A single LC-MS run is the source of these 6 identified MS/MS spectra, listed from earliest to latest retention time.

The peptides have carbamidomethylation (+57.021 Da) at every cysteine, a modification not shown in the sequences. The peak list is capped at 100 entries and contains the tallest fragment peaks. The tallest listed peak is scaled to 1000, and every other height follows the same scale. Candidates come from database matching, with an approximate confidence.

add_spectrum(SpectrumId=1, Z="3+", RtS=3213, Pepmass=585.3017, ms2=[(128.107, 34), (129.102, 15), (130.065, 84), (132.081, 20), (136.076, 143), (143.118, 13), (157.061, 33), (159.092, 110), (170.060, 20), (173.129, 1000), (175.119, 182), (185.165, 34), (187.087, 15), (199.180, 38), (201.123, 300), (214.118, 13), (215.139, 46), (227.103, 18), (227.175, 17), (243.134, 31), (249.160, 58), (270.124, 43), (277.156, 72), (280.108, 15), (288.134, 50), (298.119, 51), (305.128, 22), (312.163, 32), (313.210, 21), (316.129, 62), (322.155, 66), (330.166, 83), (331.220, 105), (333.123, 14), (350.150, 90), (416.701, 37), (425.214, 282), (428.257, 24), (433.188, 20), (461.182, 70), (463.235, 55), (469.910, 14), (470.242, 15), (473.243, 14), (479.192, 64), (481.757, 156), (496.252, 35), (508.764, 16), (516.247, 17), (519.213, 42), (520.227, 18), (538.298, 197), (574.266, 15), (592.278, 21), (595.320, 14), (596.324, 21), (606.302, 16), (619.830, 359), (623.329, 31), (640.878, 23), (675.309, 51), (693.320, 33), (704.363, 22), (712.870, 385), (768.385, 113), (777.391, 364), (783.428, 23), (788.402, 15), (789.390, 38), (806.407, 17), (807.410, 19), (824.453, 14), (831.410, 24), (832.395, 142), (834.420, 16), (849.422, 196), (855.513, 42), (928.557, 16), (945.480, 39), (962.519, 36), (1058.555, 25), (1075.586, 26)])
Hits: {"SLEWYLLPEYERR": 0.99}
PTMs: none
Share of listed intensity explained: 85%
Bond coverage: 9 of 12
Order not shown by the fragments: S1-L2, P8-E9, Y10-E11
Interpreted peaks: {"y1 +R": 175.119, "y2 +R": 331.220, "y4 +YE": 623.329, "y4^2+": 312.163, "y6 +PE": 849.422, "y6^2+": 425.214, "y7^2+ +L": 481.757, "y8 +L": 1075.586, "y8^2+": 538.298, "y9^2+ +Y": 619.830, "y10^2+ +W": 712.870, "y11^2+ +E": 777.391, "b2 +SL": 201.123, "b3 +E": 330.166, "b4 +W": 516.247, "y2-H2O": 313.210, "y4-NH3": 606.302, "y6-H2O": 831.410, "y6-NH3": 832.395, "y6-NH3^2+": 416.701, "y7-NH3": 945.480, "y7-NH3^2+": 473.243, "y8-NH3": 1058.555, "y10-NH3^2+": 704.363, "y11-H2O^2+": 768.385, "a2": 173.129, "LL-CO internal": 199.180, "LE-CO internal": 215.139, "PE internal": 227.103, "LL internal": 227.175, "LE internal": 243.134, "YL-CO internal": 249.160, "YL internal": 277.156, "EW-CO internal": 288.134, "EW-H2O internal": 298.119, "EW internal": 316.129, "WY-CO internal": 322.155, "WY internal": 350.150, "EWY-H2O internal": 461.182, "WYL internal": 463.235, "EWY internal": 479.192, "LEWY internal": 592.278, "PEYER internal": 675.309, "imm. Y": 136.076, "imm. W": 159.092}

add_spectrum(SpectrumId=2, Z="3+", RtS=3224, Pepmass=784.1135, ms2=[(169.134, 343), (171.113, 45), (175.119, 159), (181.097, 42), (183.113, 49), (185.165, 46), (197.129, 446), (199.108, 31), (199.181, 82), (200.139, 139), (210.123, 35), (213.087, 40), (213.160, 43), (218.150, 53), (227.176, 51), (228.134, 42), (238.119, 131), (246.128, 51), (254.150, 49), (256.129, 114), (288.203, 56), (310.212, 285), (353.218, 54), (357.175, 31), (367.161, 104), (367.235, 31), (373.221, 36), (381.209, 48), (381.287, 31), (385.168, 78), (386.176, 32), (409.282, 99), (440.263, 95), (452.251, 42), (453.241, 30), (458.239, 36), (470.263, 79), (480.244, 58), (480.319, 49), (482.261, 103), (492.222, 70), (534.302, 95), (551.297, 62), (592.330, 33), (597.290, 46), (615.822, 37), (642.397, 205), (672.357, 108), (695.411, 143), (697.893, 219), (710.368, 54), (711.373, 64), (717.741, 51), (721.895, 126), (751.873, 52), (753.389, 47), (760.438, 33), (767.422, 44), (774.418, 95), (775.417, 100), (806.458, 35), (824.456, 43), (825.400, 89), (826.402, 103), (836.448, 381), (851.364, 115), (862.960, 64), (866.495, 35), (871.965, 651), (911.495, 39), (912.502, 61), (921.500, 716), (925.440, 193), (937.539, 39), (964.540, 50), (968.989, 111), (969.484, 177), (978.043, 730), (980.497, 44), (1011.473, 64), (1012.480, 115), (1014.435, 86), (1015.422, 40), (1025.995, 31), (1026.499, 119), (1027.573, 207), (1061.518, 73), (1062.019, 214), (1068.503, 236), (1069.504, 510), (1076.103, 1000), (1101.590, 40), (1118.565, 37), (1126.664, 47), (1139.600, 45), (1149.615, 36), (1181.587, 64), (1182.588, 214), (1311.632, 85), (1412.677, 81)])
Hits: {"AKPVIVATQVLESMVSAPRPTR": 0.99}
PTMs: none
Share of listed intensity explained: 43%
Bond coverage: 13 of 21
Order not shown by the fragments: T8-Q9, S13-R19, P20-T21
Interpreted peaks: {"y1 +R": 175.119, "y3 +PT": 373.221, "y10": 1101.590, "y10^2+": 551.297, "y11^2+ +E": 615.822, "y12^2+ +L": 672.357, "y13^2+ +V": 721.895, "y15^2+ +TQ": 836.448, "y16^2+ +A": 871.965, "y17^2+ +V": 921.500, "y18^2+ +I": 978.043, "y19^2+ +V": 1027.573, "y20^2+ +P": 1076.103, "y20^3+": 717.741, "y21^3+ +K": 760.438, "b2 +AK": 200.139, "y7-NH3": 767.422, "y16-H2O^2+": 862.960, "y17-H2O^2+": 912.502, "b2-NH3": 183.113, "PVI internal": 310.212, "PVIV internal": 409.282, "QVLE internal": 470.263, "PVIVA internal": 480.319}
Likely interfering peptide: GPTELGWDLDTYAK (2+, m/z 783.38): y2 218.150, b3 256.129, y4 482.261, y5 597.290, y7 825.400, y9 1068.503, y10 1181.587

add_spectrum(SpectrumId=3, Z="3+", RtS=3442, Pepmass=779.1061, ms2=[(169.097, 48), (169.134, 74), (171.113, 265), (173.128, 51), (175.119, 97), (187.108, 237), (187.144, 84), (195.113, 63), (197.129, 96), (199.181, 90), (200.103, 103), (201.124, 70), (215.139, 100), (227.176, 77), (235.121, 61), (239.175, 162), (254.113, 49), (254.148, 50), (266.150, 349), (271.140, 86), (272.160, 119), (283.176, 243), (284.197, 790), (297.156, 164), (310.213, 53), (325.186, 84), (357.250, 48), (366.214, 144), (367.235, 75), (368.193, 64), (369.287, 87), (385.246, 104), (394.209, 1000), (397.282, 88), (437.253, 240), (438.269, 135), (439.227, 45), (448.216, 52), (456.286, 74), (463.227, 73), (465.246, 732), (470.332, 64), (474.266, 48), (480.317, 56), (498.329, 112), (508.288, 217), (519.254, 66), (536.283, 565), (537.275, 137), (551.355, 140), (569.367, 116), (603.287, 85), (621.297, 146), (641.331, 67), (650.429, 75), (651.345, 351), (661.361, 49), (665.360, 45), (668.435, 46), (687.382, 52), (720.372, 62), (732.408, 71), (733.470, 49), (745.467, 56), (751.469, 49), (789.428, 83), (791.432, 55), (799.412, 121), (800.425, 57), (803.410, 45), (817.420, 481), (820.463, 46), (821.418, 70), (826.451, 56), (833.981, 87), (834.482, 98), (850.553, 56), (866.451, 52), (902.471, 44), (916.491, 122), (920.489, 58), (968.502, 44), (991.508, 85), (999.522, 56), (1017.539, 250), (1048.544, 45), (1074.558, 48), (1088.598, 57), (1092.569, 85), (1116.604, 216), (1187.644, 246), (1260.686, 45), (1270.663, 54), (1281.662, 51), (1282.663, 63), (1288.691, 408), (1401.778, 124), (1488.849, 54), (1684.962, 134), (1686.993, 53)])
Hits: {"GLLLTAVTVPHLDGTPVPPAQAAP": 0.90}
PTMs: none
Share of listed intensity explained: 49%
Bond coverage: 9 of 23
Order not shown by the fragments: G1-L2, T8-T15, P16-V17, P18-A22, A23-P24
Interpreted peaks: {"y2 +AP": 187.108, "y7": 651.345, "b2 +GL": 171.113, "b3 +L": 284.197, "b4 +L": 397.282, "b5 +T": 498.329, "b6 +A": 569.367, "b7 +V": 668.435, "b15": 1488.849, "b17 +PV": 1684.962, "y2-H2O": 169.097, "y4-H2O": 368.193, "b5-H2O": 480.317, "b6-H2O": 551.355, "b7-H2O": 650.429, "b8-H2O": 751.469, "b17-H2O^2+": 833.981, "a4": 369.287, "a5": 470.332, "TAV-H2O internal": 254.148, "PPA internal": 266.150, "AQA internal": 271.140, "TAV internal": 272.160, "PAQ internal": 297.156, "LTAV internal": 385.246, "PPAQ internal": 394.209, "PAQAA internal": 439.227, "PHLD internal": 463.227, "PPAQA internal": 465.246, "PPAQAA internal": 536.283, "PHLDGT internal": 621.297, "b17-H2O^2+ isotope": 834.482}

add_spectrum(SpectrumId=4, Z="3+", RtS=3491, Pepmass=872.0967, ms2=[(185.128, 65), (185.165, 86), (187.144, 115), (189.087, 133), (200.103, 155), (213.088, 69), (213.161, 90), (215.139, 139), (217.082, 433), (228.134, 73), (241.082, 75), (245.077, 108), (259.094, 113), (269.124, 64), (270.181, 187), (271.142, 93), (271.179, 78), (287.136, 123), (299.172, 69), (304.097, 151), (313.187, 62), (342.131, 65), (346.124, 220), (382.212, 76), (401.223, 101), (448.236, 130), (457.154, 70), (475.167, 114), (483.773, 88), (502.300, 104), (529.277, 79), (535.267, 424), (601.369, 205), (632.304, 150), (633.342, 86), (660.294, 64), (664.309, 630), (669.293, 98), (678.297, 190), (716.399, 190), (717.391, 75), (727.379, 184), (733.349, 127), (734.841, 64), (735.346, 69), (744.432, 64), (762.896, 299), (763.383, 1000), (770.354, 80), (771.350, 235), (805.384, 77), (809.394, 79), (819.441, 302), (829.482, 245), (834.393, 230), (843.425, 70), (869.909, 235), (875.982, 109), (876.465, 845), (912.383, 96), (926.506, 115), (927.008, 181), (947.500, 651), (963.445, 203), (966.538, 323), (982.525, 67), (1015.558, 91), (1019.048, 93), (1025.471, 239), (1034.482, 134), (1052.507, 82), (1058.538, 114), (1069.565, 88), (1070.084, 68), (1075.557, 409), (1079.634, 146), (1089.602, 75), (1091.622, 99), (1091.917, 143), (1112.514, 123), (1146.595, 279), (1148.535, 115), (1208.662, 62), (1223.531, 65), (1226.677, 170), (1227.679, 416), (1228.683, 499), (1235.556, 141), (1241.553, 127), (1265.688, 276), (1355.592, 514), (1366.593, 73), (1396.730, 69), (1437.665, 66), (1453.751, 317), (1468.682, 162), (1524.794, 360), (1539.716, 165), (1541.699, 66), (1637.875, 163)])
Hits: {"DGMLTAAHDLSEGGLAQALVESCLR": 0.90}
PTMs: only the fixed ones
Share of listed intensity explained: 48%
Bond coverage: 15 of 24
Order not shown by the fragments: D1-M3, L4-A7, H8-D9, C23-R25
Interpreted peaks: {"y3 +CLR": 448.236, "y4 +S": 535.267, "y5 +E": 664.309, "y6 +V": 763.383, "y7 +L": 876.465, "y8 +A": 947.500, "y9 +Q": 1075.557, "y10 +A": 1146.595, "b3 +DGM": 304.097, "b7": 660.294, "b9 +HD": 912.383, "b10 +L": 1025.471, "b11 +S": 1112.514, "b12 +E": 1241.553, "b14 +GG": 1355.592, "b14^2+": 678.297, "b15 +L": 1468.682, "b15^2+": 734.841, "b16 +A": 1539.716, "b16^2+": 770.354, "b17^2+ +Q": 834.393, "b18^2+ +A": 869.909, "y2-NH3": 271.179, "y9-NH3": 1058.538, "y9-H2O^2+": 529.277, "y16-NH3^2+": 843.425, "b12-H2O": 1223.531, "b14-H2O^2+": 669.293, "a7": 632.304, "LA internal": 185.128, "LV-CO internal": 185.165, "LT-CO internal": 187.144, "AQ internal": 200.103, "LV internal": 213.161, "LT internal": 215.139, "GGL internal": 228.134, "AQA internal": 271.142, "GGLA internal": 299.172, "LAQ internal": 313.187, "b15^2+ isotope": 735.346}
Likely interfering peptide: TDEETGQTIIAGMGELHLDVLVDR (3+, m/z 871.43): b2 217.082, b3 346.124, b4 475.167, y4 502.300, y5 601.369, y6 716.399, y7 829.482, y8 966.538, y10 1208.662, y11 1265.688, y12 1396.730, y13 1453.751, y14 1524.794, y15 1637.875

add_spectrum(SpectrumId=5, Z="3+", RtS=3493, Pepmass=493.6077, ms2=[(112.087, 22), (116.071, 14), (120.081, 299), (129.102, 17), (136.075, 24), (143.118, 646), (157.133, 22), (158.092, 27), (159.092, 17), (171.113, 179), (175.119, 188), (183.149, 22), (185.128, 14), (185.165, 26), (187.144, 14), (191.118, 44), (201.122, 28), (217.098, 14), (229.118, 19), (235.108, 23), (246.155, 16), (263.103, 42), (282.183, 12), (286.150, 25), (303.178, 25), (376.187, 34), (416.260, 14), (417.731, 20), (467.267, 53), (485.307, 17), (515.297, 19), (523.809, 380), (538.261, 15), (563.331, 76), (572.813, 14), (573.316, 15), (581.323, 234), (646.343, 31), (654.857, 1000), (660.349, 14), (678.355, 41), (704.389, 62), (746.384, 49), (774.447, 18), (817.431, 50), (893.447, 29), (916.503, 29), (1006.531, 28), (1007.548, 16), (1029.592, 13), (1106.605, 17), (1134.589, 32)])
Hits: {"AVFDLVRDFIQR": 0.99}
PTMs: none
Share of listed intensity explained: 88%
Bond coverage: 11 of 11
Order not shown by the fragments: none
Interpreted peaks: {"y1 +R": 175.119, "y2 +Q": 303.178, "y3 +I": 416.260, "y4 +F": 563.331, "y5 +D": 678.355, "y6^2+ +R": 417.731, "y7^2+ +V": 467.267, "y8^2+ +L": 523.809, "y9^2+ +D": 581.323, "y10^2+ +F": 654.857, "y11^2+ +V": 704.389, "b2 +AV": 171.113, "y1-NH3": 158.092, "y2-NH3": 286.150, "y5-H2O": 660.349, "y6-NH3": 817.431, "y8-NH3": 1029.592, "y8-NH3^2+": 515.297, "y9-NH3^2+": 572.813, "y10-NH3^2+": 646.343, "a2": 143.118, "DL-CO internal": 201.122, "DL internal": 229.118, "FD-CO internal": 235.108, "FD internal": 263.103, "FDL internal": 376.187, "imm. R-NH3": 112.087, "imm. F": 120.081, "y9-NH3^2+ isotope": 573.316}

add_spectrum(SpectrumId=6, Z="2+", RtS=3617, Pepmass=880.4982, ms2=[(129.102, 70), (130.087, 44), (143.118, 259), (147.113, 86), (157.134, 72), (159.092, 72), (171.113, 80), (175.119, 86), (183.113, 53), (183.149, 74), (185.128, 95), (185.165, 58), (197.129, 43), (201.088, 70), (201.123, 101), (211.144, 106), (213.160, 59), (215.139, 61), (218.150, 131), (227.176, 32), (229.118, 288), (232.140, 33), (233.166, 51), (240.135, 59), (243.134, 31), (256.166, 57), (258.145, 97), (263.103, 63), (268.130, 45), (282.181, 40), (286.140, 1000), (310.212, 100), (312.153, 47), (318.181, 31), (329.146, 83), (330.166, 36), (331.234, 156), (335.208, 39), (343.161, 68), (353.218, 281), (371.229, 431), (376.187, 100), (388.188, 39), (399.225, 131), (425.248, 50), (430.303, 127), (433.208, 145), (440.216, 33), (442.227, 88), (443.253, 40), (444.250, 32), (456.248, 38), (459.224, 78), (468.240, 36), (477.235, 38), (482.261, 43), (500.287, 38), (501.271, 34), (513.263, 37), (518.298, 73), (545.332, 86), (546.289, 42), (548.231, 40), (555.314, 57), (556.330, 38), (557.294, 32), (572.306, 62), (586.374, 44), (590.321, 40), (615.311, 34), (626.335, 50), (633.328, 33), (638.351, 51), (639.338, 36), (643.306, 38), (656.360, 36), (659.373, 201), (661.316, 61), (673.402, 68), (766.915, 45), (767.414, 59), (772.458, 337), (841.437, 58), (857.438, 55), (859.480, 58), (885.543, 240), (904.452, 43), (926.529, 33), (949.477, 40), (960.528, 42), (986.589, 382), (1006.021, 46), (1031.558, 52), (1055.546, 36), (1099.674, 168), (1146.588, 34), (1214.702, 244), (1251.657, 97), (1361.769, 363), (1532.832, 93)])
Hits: {"LDGIFDLTILNDVLAK": 0.99}
PTMs: none
Share of listed intensity explained: 69%
Bond coverage: 14 of 15
Order not shown by the fragments: L1-D2
Interpreted peaks: {"y1 +K": 147.113, "y2 +A": 218.150, "y3 +L": 331.234, "y4 +V": 430.303, "y5 +D": 545.332, "y6 +N": 659.373, "y7 +L": 772.458, "y8 +I": 885.543, "y9 +T": 986.589, "y10 +L": 1099.674, "y11 +D": 1214.702, "y12 +F": 1361.769, "b2 +LD": 229.118, "b3 +G": 286.140, "b4 +I": 399.225, "b5 +F": 546.289, "b6 +D": 661.316, "y1-H2O": 129.102, "y1-NH3": 130.087, "b3-H2O": 268.130, "b6-H2O": 643.306, "b8-H2O": 857.438, "a2": 201.123, "a3": 258.145, "a4": 371.229, "a5": 518.298, "a6": 633.328, "GI-CO internal": 143.118, "LA-CO internal": 157.134, "GI internal": 171.113, "LA internal": 185.128, "VL-CO internal": 185.165, "LT-H2O internal": 197.129, "VL internal": 213.160, "LT internal": 215.139, "IL internal": 227.176, "FD internal": 263.103, "DLT-H2O internal": 312.153, "GIF internal": 318.181, "NDV internal": 329.146, "DLT internal": 330.166, "LND internal": 343.161, "IFD internal": 376.187, "DGIF internal": 433.208, "LNDV internal": 442.227, "DLTI internal": 443.253, "ILND internal": 456.248, "FDLT internal": 477.235}

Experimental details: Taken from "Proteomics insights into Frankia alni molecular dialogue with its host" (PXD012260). Organism: Frankia alni ACN14a. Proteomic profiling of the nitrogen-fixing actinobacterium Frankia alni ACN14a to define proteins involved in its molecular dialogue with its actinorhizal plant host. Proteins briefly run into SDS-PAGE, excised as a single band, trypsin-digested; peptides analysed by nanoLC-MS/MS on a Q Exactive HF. Sample details: strain: ACN14a. Digest: trypsin.